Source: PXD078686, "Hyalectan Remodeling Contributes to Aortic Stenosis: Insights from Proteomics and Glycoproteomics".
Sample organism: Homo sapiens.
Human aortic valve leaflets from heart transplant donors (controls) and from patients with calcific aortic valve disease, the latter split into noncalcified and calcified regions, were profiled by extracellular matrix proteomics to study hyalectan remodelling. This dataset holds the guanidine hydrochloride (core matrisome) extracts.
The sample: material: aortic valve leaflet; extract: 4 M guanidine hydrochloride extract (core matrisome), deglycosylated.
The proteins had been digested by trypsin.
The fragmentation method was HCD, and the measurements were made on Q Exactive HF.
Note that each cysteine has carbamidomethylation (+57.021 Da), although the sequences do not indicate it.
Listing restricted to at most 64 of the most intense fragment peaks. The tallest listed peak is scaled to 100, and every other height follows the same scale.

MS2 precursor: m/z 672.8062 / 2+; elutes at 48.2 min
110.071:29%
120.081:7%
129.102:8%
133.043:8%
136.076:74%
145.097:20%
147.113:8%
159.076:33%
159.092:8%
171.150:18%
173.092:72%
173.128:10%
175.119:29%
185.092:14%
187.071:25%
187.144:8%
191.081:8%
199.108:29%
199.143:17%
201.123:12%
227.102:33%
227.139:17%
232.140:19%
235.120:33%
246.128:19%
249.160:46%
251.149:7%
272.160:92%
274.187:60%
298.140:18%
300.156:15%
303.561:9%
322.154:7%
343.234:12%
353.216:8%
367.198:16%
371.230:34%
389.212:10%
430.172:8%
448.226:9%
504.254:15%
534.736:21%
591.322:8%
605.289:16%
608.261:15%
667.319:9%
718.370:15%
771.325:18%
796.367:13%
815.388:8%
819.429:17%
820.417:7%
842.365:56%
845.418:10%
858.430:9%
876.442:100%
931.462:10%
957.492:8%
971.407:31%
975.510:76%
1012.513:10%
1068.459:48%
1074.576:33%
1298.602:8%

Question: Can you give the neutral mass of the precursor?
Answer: M = (m/z − 1.00728) × 2 = 1343.598 Da.

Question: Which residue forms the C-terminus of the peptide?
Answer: R = arginine.

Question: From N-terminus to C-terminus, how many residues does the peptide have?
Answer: 10 amino acid residues.

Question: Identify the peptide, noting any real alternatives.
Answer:
* YLPEAYCLCR (confident, 99%)

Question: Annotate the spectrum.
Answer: {"imm(C(cam))": 133.043, "imm(Y)": 136.076, "y1": 175.119, "a2": 249.160, "internal-PEA": 298.140, "y8²⁺": 534.736, "y4": 608.261, "y5": 771.325, "y6": 842.365, "y7": 971.407, "y8": 1068.459}
Probably co-isolated: TAVVVGTITDDVR/2 at m/z 673.37, with b2 173.092, b3 272.160, y2 274.187, b4 371.230, y3 389.212, y5 605.289, y6 718.370, y8 876.442, y9 975.510, y10 1074.576